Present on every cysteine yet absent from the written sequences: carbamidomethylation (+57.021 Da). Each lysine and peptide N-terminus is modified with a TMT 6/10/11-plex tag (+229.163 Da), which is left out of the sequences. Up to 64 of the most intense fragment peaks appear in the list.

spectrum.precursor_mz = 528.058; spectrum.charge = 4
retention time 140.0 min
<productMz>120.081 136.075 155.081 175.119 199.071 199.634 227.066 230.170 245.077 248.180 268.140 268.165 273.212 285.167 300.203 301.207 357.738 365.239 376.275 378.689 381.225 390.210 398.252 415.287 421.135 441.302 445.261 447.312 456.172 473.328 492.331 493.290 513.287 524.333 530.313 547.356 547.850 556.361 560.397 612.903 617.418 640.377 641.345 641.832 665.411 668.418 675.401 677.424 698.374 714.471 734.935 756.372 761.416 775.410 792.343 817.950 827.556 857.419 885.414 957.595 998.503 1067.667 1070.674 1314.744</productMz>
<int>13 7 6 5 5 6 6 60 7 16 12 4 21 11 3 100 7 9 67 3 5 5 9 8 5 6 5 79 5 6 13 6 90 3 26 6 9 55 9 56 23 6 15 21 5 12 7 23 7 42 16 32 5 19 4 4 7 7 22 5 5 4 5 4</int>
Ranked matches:
- APDQDEIQRLPGLAK | 0.99
PTMs: only the fixed ones
Formula: C87[13C]8H159N23[15N]2O28
Monoisotopic mass: 2108.1995 Da
Intensity explained: 81%
Cleavages seen: 13 of 14
Protein: Lysosomal protective protein (CTSA, P10619)
Taxon: Homo sapiens
Peptide ends: one end was not made by the enzyme
Residues the ladder does not order: P2-D3
Fragment assignments: 376.275 = y1, 447.312 = y2, 560.397 = y3, 617.418 = y4, 714.471 = y5, 357.738 = y5 2+, 827.556 = y6, 492.331 = y7 2+, 556.361 = y8 2+, 612.903 = y9 2+, 677.424 = y10 2+, 734.935 = y11 2+, 301.207 = b1, 513.287 = b3, 641.345 = b4, 756.372 = b5, 885.414 = b6, 998.503 = b7, 641.832 = b9 2+, 698.374 = b10 2+, 775.410 = b12 2+, 547.850 = y8-NH3 2+, 668.418 = y10-H2O 2+, 273.212 = a1, 857.419 = a6, 155.081 = internal PG, 227.066 = internal DE-H2O, 245.077 = internal DE, 268.165 = internal LPG, 285.167 = internal QR, 398.252 = internal IQR, 456.172 = internal PDQD, 230.170 = tag ion

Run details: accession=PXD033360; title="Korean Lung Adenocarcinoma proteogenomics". Species of origin: Homo sapiens. Sample details: material: lung tissue; clinical group: never-smoker lung adenocarcinoma without EGFR or ALK alteration; extract: tryptic peptides, high-pH reversed-phase fraction, global proteome; fraction: 16. Digestion: trypsin. Which instrument and fragmentation? Q Exactive and HCD.